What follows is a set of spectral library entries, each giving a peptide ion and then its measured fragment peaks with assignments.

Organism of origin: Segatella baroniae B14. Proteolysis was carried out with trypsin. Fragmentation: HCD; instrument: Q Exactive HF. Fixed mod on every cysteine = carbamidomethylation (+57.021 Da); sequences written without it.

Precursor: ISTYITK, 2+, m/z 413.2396
69.071 ... 6
70.066 ... 2
72.081 ... 8
74.061 ... 2 <T immonium>
84.045 ... 5
84.081 ... 3 <K-NH3 immonium>
86.097 ... 100 <L/I immonium>
101.071 ... 9
110.072 ... 3
120.081 ... 3
129.102 ... 20 <y1-H2O>
130.086 ... 2 <y1-NH3>
136.076 ... 5 <Y immonium>
147.113 ... 4 <y1>
157.097 ... 4
157.134 ... 29
173.129 ... 7 <a2>
175.119 ... 2
181.134 ... 1
185.129 ... 5
186.087 ... 1
201.123 ... 4 <b2>
204.134 ... 1
215.139 ... 1 <internal IT>
230.150 ... 2 <y2-H2O>
232.140 ... 2
235.627 ... 3
237.123 ... 2 <internal TY-CO>
242.149 ... 2
248.160 ... 11 <y2>
265.118 ... 3 <internal TY>
292.169 ... 1
315.130 ... 1
333.188 ... 5
334.140 ... 6 <internal STY-H2O>
352.150 ... 4 <internal STY>
361.244 ... 4 <y3>
378.201 ... 1 <internal TYI>
385.201 ... 1
431.713 ... 2
440.225 ... 6
440.720 ... 7
449.233 ... 1
465.236 ... 1 <b4>
470.247 ... 5
524.309 ... 2 <y4>
566.289 ... 1
583.331 ... 3
625.355 ... 3 <y5>
712.386 ... 9 <y6>
769.394 ... 4
P(correct): 0.99

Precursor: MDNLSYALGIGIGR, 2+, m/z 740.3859
104.054 ... 9 <M immonium>
111.837 ... 4
120.081 ... 13
129.103 ... 8
130.065 ... 9
132.081 ... 4
136.076 ... 28 <Y immonium>
147.113 ... 4
159.092 ... 27
170.060 ... 3
175.119 ... 16 <y1>
183.150 ... 6
200.140 ... 8 <internal NL-CO>
215.139 ... 7
219.080 ... 4 <a2>
228.134 ... 7 <internal NL>
230.077 ... 9 <internal DN>
231.114 ... 3
232.140 ... 9 <y2>
243.133 ... 6
247.075 ... 19 <b2>
260.141 ... 5
262.117 ... 6
276.134 ... 3
288.135 ... 4
333.157 ... 4
343.161 ... 6 <internal DNL>
358.682 ... 8
361.118 ... 43 <b3>
377.179 ... 8
395.155 ... 5
402.246 ... 24 <y4>
422.173 ... 4
429.182 ... 4
439.198 ... 5
446.208 ... 9
474.196 ... 5
503.174 ... 3
506.221 ... 9
510.262 ... 4
515.330 ... 8 <y5>
544.203 ... 5 <b5-NH3>
561.228 ... 5
572.352 ... 48 <y6>
619.310 ... 7
685.436 ... 36 <y7>
699.328 ... 4
716.359 ... 63
753.889 ... 4
756.474 ... 54 <y8>
778.307 ... 3 <b7-NH3>
895.440 ... 4
902.438 ... 16
919.537 ... 61 <y9>
988.545 ... 4
1003.484 ... 31
1006.569 ... 100 <y10>
1033.534 ... 4
1086.425 ... 3
1087.408 ... 4
1119.662 ... 12 <y11>
1233.695 ... 6 <y12>
1348.716 ... 4 <y13>
1359.685 ... 3
P(correct): 0.99